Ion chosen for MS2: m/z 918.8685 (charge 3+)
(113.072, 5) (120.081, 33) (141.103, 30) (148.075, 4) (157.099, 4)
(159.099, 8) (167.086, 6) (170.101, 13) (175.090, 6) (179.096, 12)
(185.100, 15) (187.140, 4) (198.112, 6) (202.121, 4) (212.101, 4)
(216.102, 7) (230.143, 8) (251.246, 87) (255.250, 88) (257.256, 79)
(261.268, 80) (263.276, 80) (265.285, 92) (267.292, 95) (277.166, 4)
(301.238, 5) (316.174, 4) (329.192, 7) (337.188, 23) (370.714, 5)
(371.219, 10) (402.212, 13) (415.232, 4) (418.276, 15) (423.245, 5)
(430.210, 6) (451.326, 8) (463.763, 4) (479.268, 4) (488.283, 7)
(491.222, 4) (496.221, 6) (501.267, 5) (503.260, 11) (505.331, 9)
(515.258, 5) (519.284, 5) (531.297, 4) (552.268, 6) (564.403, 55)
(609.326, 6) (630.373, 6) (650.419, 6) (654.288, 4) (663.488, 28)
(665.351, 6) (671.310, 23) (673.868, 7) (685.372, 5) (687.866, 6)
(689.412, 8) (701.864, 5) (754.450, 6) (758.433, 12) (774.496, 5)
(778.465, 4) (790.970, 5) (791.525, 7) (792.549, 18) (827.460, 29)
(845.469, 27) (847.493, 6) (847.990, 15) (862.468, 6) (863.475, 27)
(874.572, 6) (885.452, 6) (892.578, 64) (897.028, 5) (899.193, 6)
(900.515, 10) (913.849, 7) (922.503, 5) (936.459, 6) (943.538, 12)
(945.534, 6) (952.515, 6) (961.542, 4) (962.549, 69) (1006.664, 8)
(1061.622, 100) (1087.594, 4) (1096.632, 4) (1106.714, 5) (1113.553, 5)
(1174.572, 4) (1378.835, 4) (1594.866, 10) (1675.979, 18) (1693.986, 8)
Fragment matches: 451.33: y1 +K[+304.2071] | 564.40: y2 +I | 791.53: y4 +QV | 892.58: y5 +T | 1106.71: y7 +TI | 1378.84: y10 +NTG | 1693.99: y13 +PAF | 847.49: y13 2+ | 897.03: y14 2+ +V | 505.33: b2 +[+304.2071]-LS | 689.41: b4 +PS | 863.48: b6 +SS | 962.55: b7 +V | 1061.62: b8 +V | 774.50: y4-NH3 | 874.57: y5-H2O | 754.45: y11-H2O 2+ | 1675.98: y13-H2O | 758.43: b5-H2O | 845.47: b6-H2O | 415.23: int(VPAF) | 430.21: int(PAFN) | 120.08: imm F
Likeliest peptide: [+304.2071]-LSPSSSVVPAFNTGTITQVIK[+304.2071] (0.99)
Modified residues: a TMTpro tag on the N-terminus and a TMTpro tag on K21 | Chemical formula: C112[13C]14H210N26[15N]4O37 | Calculated monoisotopic mass: 2753.5824 Da | Intensity explained: 30% | Cleavages seen: 11 of 20 | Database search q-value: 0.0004 | Protein match: AP-1 complex subunit gamma (Ap1g1, A0A8C2MXJ3) | Residues: 766-786 | Taxon: Cricetulus griseus | Observed mass: 2753.584 Da

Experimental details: Sample origin: Cricetulus griseus. Conditions of this sample: run type: fraction series; strain: CHO-K1 GS; material: cells; extract: tryptic peptides, high pH reversed-phase fraction; fraction: fraction 4. Proteolysis: trypsin. MS instrument: timsTOF Pro.